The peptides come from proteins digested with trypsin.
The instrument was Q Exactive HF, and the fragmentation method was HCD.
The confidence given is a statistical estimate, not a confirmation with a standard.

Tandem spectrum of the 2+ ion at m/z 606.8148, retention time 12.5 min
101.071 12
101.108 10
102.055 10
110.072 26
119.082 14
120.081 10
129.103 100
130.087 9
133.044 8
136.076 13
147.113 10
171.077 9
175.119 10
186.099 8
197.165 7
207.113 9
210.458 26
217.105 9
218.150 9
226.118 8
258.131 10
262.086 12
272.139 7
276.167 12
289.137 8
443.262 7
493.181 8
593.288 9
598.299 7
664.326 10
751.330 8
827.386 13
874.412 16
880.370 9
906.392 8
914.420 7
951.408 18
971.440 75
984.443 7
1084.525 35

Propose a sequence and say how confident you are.
KLGSYATSETR
How sure: 0.99

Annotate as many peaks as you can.
| m/z | ion |
|---|---|
| 101.108 | a1 |
| 102.055 | E immonium |
| 136.076 | Y immonium |
| 175.119 | y1 |
| 276.167 | y2 |
| 593.288 | y5 |
| 598.299 | p-NH3++ |
| 664.326 | y6 |
| 827.386 | y7 |
| 914.420 | y8 |
| 971.440 | y9 |
| 1084.525 | y10 |

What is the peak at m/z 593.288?
m/z 593.288 is due to y5, that is, the last 5 residues (TSETR), charge 1+.

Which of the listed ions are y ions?
y1, y2, y5, y6, y7, y8, y9 and y10.